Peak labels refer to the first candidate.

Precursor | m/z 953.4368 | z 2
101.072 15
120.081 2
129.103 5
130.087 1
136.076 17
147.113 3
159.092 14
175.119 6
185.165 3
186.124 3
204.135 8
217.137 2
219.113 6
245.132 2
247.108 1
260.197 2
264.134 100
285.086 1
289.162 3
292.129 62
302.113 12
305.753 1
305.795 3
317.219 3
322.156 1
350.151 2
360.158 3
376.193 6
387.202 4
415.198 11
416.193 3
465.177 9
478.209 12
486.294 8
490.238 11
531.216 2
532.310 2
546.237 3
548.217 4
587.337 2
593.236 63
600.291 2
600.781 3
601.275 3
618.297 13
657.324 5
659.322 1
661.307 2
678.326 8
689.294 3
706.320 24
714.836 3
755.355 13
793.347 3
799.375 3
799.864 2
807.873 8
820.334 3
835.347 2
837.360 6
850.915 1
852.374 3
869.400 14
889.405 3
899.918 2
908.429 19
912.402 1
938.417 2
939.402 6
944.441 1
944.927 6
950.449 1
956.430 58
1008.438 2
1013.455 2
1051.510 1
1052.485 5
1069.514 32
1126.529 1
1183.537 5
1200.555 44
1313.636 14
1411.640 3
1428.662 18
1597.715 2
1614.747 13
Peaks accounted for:
101.07 → a1
136.08 → imm. Y
159.09 → imm. W
175.12 → y1
217.14 → internal IM-CO
245.13 → internal IM
264.13 → a2
289.16 → y2
292.13 → b2
302.11 → internal WD
322.16 → internal YW-CO
350.15 → internal YW
360.16 → internal DIM
376.19 → y3
415.20 → internal WDI
465.18 → internal YWD
478.21 → b3
490.24 → y4
546.24 → internal WDIM
593.24 → b4
600.29 → y5-H2O
600.78 → y10 2+
601.28 → y5-NH3
618.30 → y5
657.32 → y11 2+
678.33 → a5
706.32 → b5
714.84 → y12 2+
755.36 → y6
807.87 → y13 2+
837.36 → b6
852.37 → y7-NH3
869.40 → y7
889.41 → y14 2+
938.42 → y8-H2O
939.40 → y8-NH3
944.93 → precursor-NH3 2+
950.45 → b7
956.43 → y8
1051.51 → y9-H2O
1052.49 → y9-NH3
1069.51 → y9
1183.54 → y10-NH3
1200.56 → y10
1313.64 → y11
1411.64 → y12-NH3
1428.66 → y12
1597.72 → y13-NH3
1614.75 → y13
Top hit: [Carbamidomethyl]-AYWDIMISNHQNSNR (0.85)
PTMs: carbamidomethylation on the N-terminus; Molecular formula: C81H120N26O26S; Explained intensity: 86%; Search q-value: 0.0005; From protein: Serum amyloid A-4 protein (SAA4, P35542); Position in protein: 38-52; Protein's organism: Homo sapiens; Neutral mass: 1904.859 Da

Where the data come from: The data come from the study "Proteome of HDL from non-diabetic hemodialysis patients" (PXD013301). The sample analysed here came from Homo sapiens. The study characterises the protein composition of HDL particles isolated from plasma of non-diabetic hemodialysis patients and compares it with HDL from healthy potential kidney donors. Label-free quantification identifies HDL proteins that are more or less abundant in hemodialysis patients. Sample details: material: HDL from plasma; clinical group: healthy control (potential kidney donor). Proteins were subjected to digestion with trypsin. Instrument for these spectra: Q Exactive.